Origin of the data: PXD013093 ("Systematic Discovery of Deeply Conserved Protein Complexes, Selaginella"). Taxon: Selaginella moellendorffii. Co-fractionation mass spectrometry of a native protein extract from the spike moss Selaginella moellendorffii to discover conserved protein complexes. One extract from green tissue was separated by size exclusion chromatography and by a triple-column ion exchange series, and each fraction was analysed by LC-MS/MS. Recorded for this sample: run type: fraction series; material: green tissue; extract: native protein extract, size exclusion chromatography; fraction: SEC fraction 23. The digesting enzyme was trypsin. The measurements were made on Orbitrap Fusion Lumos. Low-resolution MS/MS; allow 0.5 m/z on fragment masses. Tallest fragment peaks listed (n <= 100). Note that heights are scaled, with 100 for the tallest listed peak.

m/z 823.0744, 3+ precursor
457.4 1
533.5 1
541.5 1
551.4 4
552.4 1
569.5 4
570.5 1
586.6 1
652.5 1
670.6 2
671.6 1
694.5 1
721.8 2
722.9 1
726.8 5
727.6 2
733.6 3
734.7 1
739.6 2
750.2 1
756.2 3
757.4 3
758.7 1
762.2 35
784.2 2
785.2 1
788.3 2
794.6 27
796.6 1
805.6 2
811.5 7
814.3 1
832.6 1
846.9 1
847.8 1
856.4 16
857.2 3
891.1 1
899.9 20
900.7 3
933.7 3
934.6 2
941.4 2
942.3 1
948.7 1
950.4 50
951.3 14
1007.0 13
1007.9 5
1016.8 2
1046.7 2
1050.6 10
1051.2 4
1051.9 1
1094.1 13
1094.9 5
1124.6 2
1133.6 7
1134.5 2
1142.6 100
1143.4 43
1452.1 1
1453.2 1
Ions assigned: 551.4: b6-H2O+, 552.4: b6-H2O+ iso1, 670.6: b7+, 726.8: y13++, 733.6: y6+, 734.7: y6+ iso1, 784.2: y14++, 811.5: b17++, 856.4: y16++, 899.9: y17++, 933.7: y8+, 934.6: y8+ iso1, 950.4: y18++, 1007.0: y19++, 1046.7: y9+
Call: SPPSSITSGSDGGYQLSLFEGKPR
How sure: 99%
Molecular formula: C107H167N29O38
Error: -0.5 ppm
Explained intensity: 29%
Cleavages seen: 10 of 23
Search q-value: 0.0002
Measured neutral mass: 2466.201 Da